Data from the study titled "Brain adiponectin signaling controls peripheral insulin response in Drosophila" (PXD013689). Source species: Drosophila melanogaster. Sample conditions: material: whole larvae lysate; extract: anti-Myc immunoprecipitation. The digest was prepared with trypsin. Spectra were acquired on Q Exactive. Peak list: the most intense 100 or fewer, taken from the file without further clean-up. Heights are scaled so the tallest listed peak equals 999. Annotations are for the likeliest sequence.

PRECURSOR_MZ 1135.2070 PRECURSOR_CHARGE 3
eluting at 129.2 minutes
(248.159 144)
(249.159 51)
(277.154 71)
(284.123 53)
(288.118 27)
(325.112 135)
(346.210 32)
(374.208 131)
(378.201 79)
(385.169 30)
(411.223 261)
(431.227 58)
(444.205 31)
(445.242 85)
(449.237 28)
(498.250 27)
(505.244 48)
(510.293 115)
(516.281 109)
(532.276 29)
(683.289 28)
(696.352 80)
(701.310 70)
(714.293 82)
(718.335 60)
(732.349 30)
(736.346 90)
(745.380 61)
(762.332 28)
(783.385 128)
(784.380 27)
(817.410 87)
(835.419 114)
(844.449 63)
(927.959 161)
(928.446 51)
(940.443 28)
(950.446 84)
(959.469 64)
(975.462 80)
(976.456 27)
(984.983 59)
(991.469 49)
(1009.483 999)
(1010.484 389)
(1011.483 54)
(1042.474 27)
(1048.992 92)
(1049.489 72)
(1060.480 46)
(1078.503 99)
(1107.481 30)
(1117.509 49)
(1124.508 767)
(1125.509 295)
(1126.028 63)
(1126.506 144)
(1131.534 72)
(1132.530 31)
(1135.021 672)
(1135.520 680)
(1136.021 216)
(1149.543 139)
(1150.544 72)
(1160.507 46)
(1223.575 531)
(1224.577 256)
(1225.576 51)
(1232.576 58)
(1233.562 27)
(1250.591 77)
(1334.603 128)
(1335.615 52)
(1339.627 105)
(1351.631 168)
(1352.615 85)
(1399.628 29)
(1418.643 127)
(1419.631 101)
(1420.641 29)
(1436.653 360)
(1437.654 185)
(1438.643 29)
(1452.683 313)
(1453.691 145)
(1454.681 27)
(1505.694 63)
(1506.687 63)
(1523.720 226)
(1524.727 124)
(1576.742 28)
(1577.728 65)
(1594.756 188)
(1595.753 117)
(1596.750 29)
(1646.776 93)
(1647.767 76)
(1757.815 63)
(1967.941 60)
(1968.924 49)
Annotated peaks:
1009.48 → y(9)+
1124.51 → y(10)+
1223.58 → y(11)+
1010.48 → y(9)+ iso1
1436.65 → b(14)+
1452.68 → y(13)+
1125.51 → y(10)+ iso1
411.22 → y(3)+
1224.58 → y(11)+ iso1
1523.72 → y(14)+
1594.76 → y(15)+
1437.65 → b(14)+ iso1
1351.63 → y(12)+
1453.69 → y(13)+ iso1
248.16 → y(2)+
1126.51 → y(10)+ iso2
1149.54 → b(11)+
374.21 → internal PLY
1334.60 → y(12)-NH3+
783.39 → y(7)+
1418.64 → b(14)-H2O+
1524.73 → y(14)+ iso1
1595.75 → y(15)+ iso1
510.29 → y(4)+
835.42 → b(8)+
516.28 → internal PLYAA
1078.50 → b(10)+
1646.78 → b(16)+
1048.99 → y(19)++
736.35 → b(7)+
817.41 → b(8)-H2O+
445.24 → internal PLYA
950.45 → b(9)+
696.35 → y(6)+
378.20 → b(3)+
1250.59 → b(12)+
1647.77 → b(16)+ iso1
1049.49 → y(19)++ iso1
1150.54 → b(11)+ iso1
1131.53 → b(11)-H2O+
277.15 → b(2)+
1577.73 → y(15)-NH3+
1506.69 → y(14)-H2O+ iso1
1505.69 → y(14)-H2O+
1757.82 → y(16)+
718.34 → b(7)-H2O+
1967.94 → y(18)+
431.23 → b(4)-H2O+
1232.58 → b(12)-H2O+
1011.48 → y(9)+ iso2
284.12 → internal GEP
1335.62 → y(12)-NH3+ iso1
1225.58 → y(11)+ iso2
249.16 → a(2)+
991.47 → y(9)-H2O+
505.24 → y(9)++
1060.48 → b(10)-H2O+
1132.53 → b(11)-H2O+ iso1
444.21 → internal TQVD
385.17 → internal TGEP
1107.48 → y(10)-NH3+
532.28 → b(5)-H2O+
1596.75 → y(15)+ iso2
1576.74 → y(15)-H2O+
449.24 → b(4)+
1454.68 → y(13)+ iso2
288.12 → internal TGE
1233.56 → b(12)-NH3+
Leading candidate: IYTATGEVDQATGEPLYAATQVDPESGEVYTK, almost certain, 99%
PTMs: none
Formula: C149H227N35O56
Explained intensity: 74%
Observed mass: 3402.599 Da